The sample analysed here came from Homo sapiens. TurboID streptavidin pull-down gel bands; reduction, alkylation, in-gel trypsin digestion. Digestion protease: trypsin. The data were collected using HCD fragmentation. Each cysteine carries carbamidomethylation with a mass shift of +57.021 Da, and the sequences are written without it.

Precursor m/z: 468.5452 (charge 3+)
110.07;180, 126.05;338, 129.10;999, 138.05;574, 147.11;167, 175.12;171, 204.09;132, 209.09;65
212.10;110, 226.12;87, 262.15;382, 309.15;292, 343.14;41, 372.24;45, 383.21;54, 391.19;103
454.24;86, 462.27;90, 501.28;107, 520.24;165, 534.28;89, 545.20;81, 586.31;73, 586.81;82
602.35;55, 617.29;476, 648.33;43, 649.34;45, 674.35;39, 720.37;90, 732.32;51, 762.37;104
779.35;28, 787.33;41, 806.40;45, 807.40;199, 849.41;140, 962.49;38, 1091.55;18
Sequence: NKPNMSDPEESR
Estimated probability: 0.98
Modified residues: none
Chemical formula: C55H90N18O23S
Monoisotopic mass: 1402.6147 Da
Intensity explained: 33%
Bonds covered: 7 of 11
Order taken from the database: N1-N4, M5-S6
What each peak is:
110.07;180 unknown, 126.05;338 unknown, 129.10;999 unknown, 138.05;574 unknown, 147.11;167 unknown, 175.12;171 y1, 204.09;132 unknown, 209.09;65 unknown
212.10;110 unknown, 226.12;87 b2-NH3, 262.15;382 y2, 309.15;292 y5^2+, 343.14;41 internal PNM, 372.24;45 unknown, 383.21;54 unknown, 391.19;103 y3
454.24;86 b4, 462.27;90 unknown, 501.28;107 unknown, 520.24;165 y4, 534.28;89 unknown, 545.20;81 internal PNMSD, 586.31;73 unknown, 586.81;82 unknown
602.35;55 unknown, 617.29;476 y5, 648.33;43 unknown, 649.34;45 unknown, 674.35;39 unknown, 720.37;90 unknown, 732.32;51 y6, 762.37;104 unknown
779.35;28 unknown, 787.33;41 b7, 806.40;45 unknown, 807.40;199 unknown, 849.41;140 unknown, 962.49;38 unknown, 1091.55;18 unknown